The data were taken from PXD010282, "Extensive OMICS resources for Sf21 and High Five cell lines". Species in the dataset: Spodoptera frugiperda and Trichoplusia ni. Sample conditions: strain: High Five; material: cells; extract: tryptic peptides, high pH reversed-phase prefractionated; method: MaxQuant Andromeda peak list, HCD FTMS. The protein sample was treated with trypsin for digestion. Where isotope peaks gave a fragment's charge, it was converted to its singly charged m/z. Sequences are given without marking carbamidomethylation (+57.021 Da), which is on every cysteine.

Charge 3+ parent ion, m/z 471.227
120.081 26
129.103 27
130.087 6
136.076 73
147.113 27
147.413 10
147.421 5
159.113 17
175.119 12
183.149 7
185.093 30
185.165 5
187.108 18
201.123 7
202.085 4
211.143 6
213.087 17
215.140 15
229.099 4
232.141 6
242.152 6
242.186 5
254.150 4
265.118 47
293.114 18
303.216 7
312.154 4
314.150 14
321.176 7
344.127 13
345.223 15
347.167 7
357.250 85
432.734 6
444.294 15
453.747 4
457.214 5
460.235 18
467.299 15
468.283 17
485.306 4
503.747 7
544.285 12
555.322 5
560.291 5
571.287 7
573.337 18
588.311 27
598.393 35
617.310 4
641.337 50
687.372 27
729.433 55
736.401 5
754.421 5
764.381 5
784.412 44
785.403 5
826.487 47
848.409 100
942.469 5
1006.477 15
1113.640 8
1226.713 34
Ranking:
- YEISAPWM[+15.9949]DRK - fairly confident, 95%
- YELSAPWM[+15.9949]DRK - doubtful, 5%
Mass alone cannot separate the I and L versions.
Calculated monoisotopic mass: 1410.6602 Da
Assignments for the first candidate:
120.081 26 unassigned
129.103 27 y1-18
130.087 6 y1-17
136.076 73 Imm-Y
147.113 27 y1
147.413 10 unassigned
147.421 5 unassigned
159.113 17 unassigned
175.119 12 unassigned
183.149 7 unassigned
185.093 30 unassigned
185.165 5 unassigned
187.108 18 unassigned
201.123 7 unassigned
202.085 4 unassigned
211.143 6 unassigned
213.087 17 unassigned
215.140 15 unassigned
229.099 4 unassigned
232.141 6 unassigned
242.152 6 unassigned
242.186 5 unassigned
254.150 4 unassigned
265.118 47 a2
293.114 18 b2
303.216 7 y2
312.154 4 unassigned
314.150 14 unassigned
321.176 7 unassigned
344.127 13 unassigned
345.223 15 unassigned
347.167 7 unassigned
357.250 85 unassigned
432.734 6 unassigned
444.294 15 unassigned
453.747 4 unassigned
457.214 5 unassigned
460.235 18 y7^2
467.299 15 unassigned
468.283 17 unassigned
485.306 4 unassigned
503.747 7 y8^2
544.285 12 unassigned
555.322 5 unassigned
560.291 5 y9^2
571.287 7 unassigned
573.337 18 unassigned
588.311 27 unassigned
598.393 35 unassigned
617.310 4 unassigned
641.337 50 unassigned
687.372 27 unassigned
729.433 55 unassigned
736.401 5 unassigned
754.421 5 unassigned
764.381 5 unassigned
784.412 44 y6-64
785.403 5 unassigned
826.487 47 unassigned
848.409 100 y6
942.469 5 unassigned
1006.477 15 y8
1113.640 8 unassigned
1226.713 34 unassigned